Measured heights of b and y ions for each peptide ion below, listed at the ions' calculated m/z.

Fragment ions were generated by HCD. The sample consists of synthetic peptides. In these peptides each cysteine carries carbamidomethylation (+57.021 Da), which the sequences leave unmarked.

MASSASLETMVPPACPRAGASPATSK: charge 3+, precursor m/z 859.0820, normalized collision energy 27
203.085 2 b2
290.117 2 b3
448.186 2 b5
535.218 1 b6
648.302 2 b7
685.846 7 y14^2+
734.372 100 y15^2+
777.345 1 b8
783.906 15 y16^2+
849.427 9 y17^2+
899.951 15 y18^2+
964.472 17 y19^2+
1009.433 2 b10
1021.014 5 y20^2+
1064.530 7 y21^2+
1100.048 2 y22^2+
1202.595 1 y12
1370.685 3 y14
1467.737 15 y15

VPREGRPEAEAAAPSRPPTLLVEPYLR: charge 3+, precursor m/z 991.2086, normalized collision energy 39
175.119 69 y1
197.128 4 b2
288.203 8 y2
353.230 7 b3
461.249 7 b8^2+
482.272 4 b4
548.319 70 y4
561.289 8 b10^2+
596.807 5 b11^2+
632.326 8 b12^2+
649.379 14 y11^2+
667.844 9 b13^2+
695.395 7 b6
759.887 5 b15^2+
837.937 12 b16^2+
889.514 7 y7
926.028 13 y17^2+
985.514 100 b19^2+
1002.598 7 y8
1026.068 10 y19^2+
1090.589 6 y20^2+
1139.115 15 y21^2+
1212.653 9 b23^2+
1297.751 50 y11

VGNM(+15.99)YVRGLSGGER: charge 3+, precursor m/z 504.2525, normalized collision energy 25
136.074 1 imm. Y
157.097 6 b2
175.119 1 y1
209.606 1 y4^2+
253.122 1 y5^2+
271.140 2 b3
361.183 1 y3
416.225 8 y8^2+
418.175 2 b4
418.204 4 y4
418.708 2 b7^2+
447.219 1 b8^2+
465.759 8 y9^2+
503.761 3 b9^2+
505.237 13 y5
547.291 17 y10^2+
575.787 1 b11^2+
581.239 1 b5
604.298 1 b12^2+
618.321 1 y6
620.809 12 y11^2+
668.819 1 b13^2+
675.342 4 y7
677.830 26 y12^2+
680.307 1 b6
706.341 100 y13^2+
893.430 1 b8
1006.514 1 b9